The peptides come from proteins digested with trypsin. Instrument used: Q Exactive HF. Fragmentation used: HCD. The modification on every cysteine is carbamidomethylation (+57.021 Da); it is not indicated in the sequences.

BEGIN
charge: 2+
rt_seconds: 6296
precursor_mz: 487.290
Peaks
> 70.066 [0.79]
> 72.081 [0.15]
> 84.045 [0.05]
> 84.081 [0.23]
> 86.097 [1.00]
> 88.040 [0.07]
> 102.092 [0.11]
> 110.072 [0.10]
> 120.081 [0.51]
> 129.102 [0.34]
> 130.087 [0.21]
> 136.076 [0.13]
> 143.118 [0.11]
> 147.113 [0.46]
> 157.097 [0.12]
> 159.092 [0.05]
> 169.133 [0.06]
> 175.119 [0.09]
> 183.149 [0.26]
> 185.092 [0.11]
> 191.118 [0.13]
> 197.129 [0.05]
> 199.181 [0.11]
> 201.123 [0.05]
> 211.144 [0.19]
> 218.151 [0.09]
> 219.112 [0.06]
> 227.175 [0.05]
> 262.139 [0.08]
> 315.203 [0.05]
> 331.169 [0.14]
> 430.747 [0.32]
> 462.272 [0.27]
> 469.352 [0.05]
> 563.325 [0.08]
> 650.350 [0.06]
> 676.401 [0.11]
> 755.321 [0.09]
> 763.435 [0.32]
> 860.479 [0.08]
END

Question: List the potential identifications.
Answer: IPSLTPFAK
Confidence in the match: high

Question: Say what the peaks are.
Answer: immonium P (70.07); immonium K-NH3 (84.08); immonium L/I (86.10); immonium F (120.08); y1-H2O (129.10); y1-NH3 (130.09); y1 (147.11); int. PS-CO (157.10); a2 (183.15); int. PS (185.09); int. FA-CO (191.12); y2-NH3 (201.12); b2 (211.14); y2 (218.15); int. FA (219.11); y8++ (430.75); y4 (462.27); y5 (563.33); y6 (676.40); y7 (763.44)